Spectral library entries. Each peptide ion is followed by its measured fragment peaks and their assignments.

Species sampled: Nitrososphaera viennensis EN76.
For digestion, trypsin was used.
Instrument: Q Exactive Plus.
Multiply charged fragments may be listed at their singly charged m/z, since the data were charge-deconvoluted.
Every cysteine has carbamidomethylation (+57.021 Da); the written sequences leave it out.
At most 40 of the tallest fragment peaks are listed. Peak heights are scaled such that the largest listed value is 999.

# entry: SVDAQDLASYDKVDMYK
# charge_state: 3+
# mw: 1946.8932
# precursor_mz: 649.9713
"No.","ProductMz","RA","assignment"
"1","136.08","114","imm(Y)"
"2","147.11","66","y1"
"3","159.08","56","AS internal"
"4","159.11","999","a2"
"5","175.12","33",""
"6","187.07","40","DA internal"
"7","187.11","190","b2"
"8","201.12","16","DL-CO internal"
"9","226.16","12",""
"10","229.12","33","DL internal"
"11","230.08","22",""
"12","244.09","62","QD internal"
"13","272.17","35",""
"14","302.14","60","b3"
"15","310.18","57","y2"
"16","315.13","68","DAQ internal"
"17","375.23","18",""
"18","430.16","119","DAQD internal"
"19","441.22","35","y3"
"20","504.28","12",""
"21","543.24","23",""
"22","556.25","15","y4"
"23","574.77","15","y9^2+"
"24","605.32","79",""
"25","655.31","38","y5"
"26","718.41","44",""
"27","783.41","29","y6"
"28","823.89","11","y14^2+"
"29","826.45","14",""
"30","898.44","50","y7"
"31","1061.49","34","y8"
"32","1148.53","145","y9"
"33","1219.57","191","y10"
"34","1233.67","30",""
"35","1297.68","25",""
"36","1322.58","13",""
"37","1332.64","12","y11"
"38","1447.67","45","y12"
"39","1647.78","20",""
"40","1761.80","106","y15"
END
Confidence: almost certain, 99%